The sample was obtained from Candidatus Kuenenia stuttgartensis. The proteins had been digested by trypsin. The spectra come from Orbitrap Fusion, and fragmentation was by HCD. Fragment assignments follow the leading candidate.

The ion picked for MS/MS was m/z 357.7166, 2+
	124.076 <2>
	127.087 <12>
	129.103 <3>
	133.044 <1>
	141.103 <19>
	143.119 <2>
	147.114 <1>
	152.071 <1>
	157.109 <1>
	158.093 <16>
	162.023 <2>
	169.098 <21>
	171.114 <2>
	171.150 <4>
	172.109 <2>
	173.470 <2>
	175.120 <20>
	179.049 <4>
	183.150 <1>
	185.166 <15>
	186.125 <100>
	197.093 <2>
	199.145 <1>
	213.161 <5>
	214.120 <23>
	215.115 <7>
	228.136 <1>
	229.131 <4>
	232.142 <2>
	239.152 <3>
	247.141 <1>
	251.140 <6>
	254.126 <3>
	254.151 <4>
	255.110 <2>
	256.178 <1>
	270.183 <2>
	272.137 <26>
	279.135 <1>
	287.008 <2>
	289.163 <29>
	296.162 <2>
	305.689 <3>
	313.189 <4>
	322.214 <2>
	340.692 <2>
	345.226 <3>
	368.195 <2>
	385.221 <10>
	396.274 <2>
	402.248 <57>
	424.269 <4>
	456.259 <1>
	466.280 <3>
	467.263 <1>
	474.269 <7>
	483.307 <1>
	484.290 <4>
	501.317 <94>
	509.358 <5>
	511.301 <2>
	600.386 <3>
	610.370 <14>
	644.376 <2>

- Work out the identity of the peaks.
  y1 +R 175.120, y2 +G 232.142, y3 +G 289.163, y4 +I 402.248, y5 +V 501.317, y6 +V 600.386, b2 +NV 214.120, b3 +V 313.189, y1-18 157.109, y1-17 158.093, y2-17 215.115, y3-17 272.137, y4-17 385.221, y5-17 484.290, b2-17 197.093, b3-17 296.162, a2 186.125, internal IG-28 143.119, internal IG 171.114, internal VV-28 171.150, internal VI-28 185.166, internal VV 199.145, internal VI 213.161, internal IGG 228.136, internal VIG 270.183

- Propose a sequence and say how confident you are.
  NVVIGGR
Confidence in the match: near certain, 99%

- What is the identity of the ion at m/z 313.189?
  The ion b3 gives the peak at m/z 313.189; it corresponds to the first 3 residues (NVV), charge 1+.